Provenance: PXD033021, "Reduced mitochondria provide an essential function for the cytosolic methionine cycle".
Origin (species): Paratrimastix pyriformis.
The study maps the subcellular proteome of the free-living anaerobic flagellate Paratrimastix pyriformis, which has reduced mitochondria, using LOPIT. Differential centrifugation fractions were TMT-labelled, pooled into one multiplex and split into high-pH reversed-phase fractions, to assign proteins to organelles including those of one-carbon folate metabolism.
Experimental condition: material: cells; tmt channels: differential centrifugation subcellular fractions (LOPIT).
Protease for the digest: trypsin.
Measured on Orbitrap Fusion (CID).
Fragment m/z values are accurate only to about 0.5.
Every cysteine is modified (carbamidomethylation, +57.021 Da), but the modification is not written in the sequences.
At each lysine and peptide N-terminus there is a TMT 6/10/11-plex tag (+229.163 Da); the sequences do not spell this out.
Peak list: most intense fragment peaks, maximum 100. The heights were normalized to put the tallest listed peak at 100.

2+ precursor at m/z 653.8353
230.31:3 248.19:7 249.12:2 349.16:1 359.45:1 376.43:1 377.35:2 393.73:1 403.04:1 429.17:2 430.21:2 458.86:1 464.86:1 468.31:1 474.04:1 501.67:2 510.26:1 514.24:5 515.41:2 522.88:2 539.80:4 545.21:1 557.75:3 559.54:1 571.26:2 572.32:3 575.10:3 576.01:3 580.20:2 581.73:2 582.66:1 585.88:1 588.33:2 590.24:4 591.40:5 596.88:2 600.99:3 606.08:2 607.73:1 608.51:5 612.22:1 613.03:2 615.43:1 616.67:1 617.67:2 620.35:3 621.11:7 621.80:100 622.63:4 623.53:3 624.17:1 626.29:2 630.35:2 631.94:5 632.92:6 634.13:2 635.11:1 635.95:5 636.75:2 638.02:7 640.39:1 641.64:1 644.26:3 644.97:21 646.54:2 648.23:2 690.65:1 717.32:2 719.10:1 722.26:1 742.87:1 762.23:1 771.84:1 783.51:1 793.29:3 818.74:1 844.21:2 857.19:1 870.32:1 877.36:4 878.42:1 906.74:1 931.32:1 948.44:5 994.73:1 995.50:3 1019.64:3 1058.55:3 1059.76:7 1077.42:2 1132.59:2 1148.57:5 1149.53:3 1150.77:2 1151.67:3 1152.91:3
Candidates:
- EASAECAALR - high, 90%
Chemical formula: C50[13C]4H92N15[15N]O19S
Calculated monoisotopic mass: 1305.6550 Da
Share of listed intensity explained: 9%
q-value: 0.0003
Taxon: Paratrimastix pyriformis
Precursor neutral mass: 1305.656 Da
Order not shown by the fragments: E1-A4, C6-R10
Peak assignments: y5-H2O 572.32, b4 588.33, y5 590.24, precursor-H2O(2+) 644.97, b5 717.32